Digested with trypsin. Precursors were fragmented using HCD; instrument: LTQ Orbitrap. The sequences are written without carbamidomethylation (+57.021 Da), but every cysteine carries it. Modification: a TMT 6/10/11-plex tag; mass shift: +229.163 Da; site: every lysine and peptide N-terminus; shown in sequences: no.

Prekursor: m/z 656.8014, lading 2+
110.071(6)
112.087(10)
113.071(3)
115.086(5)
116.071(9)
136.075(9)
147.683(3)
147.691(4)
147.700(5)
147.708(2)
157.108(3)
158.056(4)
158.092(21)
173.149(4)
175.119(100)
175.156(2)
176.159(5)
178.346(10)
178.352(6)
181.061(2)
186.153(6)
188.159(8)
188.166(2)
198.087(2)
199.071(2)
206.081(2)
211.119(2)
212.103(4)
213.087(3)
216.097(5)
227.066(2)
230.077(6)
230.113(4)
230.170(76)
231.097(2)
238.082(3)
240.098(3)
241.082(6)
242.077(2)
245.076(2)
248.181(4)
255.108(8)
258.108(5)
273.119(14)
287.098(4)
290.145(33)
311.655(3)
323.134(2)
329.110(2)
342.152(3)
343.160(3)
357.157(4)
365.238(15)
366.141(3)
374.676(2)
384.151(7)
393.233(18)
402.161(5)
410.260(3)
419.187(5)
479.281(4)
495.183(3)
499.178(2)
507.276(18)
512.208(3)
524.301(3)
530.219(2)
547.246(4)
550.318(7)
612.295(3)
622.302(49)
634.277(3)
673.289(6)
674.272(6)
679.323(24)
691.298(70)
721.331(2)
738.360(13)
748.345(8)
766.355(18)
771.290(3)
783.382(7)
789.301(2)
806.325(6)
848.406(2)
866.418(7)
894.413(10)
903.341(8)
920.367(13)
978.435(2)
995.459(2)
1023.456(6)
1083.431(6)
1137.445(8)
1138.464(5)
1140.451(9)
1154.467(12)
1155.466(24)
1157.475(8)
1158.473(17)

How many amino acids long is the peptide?
The peptide is 9 residues long.

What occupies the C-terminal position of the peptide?
Residue: arginine (R).

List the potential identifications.
#1 YNDGSQEDR (secure, 99%)

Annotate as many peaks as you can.
  175.12 y1
  290.15 y2
  419.19 y3
  547.25 y4
  634.28 y5
  691.30 y6
  806.33 y7
  920.37 y8
  393.23 b1
  507.28 b2
  622.30 b3
  679.32 b4
  766.36 b5
  894.41 b6
  1023.46 b7
  157.11 y1-H2O
  158.09 y1-NH3
  273.12 y2-NH3
  402.16 y3-NH3
  530.22 y4-NH3
  673.29 y6-H2O
  674.27 y6-NH3
  789.30 y7-NH3
  903.34 y8-NH3
  748.35 b5-H2O
  365.24 a1
  479.28 a2
  738.36 a5
  866.42 a6
  995.46 a7
  198.09 int(SQ-H2O)
  216.10 int(SQ)
  227.07 int(ED-H2O)
  230.08 int(ND)
  230.11 int(QE-CO)
  240.10 int(QE-H2O)
  245.08 int(ED)
  258.11 int(QE)
  287.10 int(NDG)
  112.09 imm R-NH3
  136.08 imm Y
  230.17 cleaved tag

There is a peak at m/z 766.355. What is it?
m/z 766.355 represents b5, namely the first 5 residues (YNDGS), charge 1+.

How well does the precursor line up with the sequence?
The theoretical m/z is 656.8020, which gives an error of -0.9 ppm.

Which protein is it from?
Chromodomain-helicase-DNA-binding protein 4 (CHD4, Q14839, Homo sapiens), residues 1345 to 1353; number of other genes with the same peptide: 1.